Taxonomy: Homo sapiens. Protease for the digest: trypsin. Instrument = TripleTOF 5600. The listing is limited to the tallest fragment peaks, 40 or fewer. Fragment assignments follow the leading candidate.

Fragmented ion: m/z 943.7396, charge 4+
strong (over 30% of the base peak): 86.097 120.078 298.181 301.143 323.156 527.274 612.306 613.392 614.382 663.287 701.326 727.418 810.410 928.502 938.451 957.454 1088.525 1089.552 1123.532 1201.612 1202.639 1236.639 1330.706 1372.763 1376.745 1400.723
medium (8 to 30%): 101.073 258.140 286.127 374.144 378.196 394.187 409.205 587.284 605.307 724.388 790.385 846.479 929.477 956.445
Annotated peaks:
* 727.418 = y6
* 928.502 = y8 +NS
* 1088.525 = y9 +C[Carbamidomethyl]
* 1201.612 = y10 +L
* 1400.723 = y13 +AGA
* 956.445 = b9
* 527.274 = b10²⁺ +P
* 298.181 = y5-H2O²⁺
* 810.410 = b8-H2O
* 938.451 = b9-H2O
* 1123.532 = b11-NH3
* 86.097 = imm. L/I
* 101.073 = imm. Q
Ranked matches:
- TLHGQGFSQPSLTTLTAFSAGGVLAGALC[Carbamidomethyl]NSNPELVR (confidence 0.60)
Observed mass: 3770.929 Da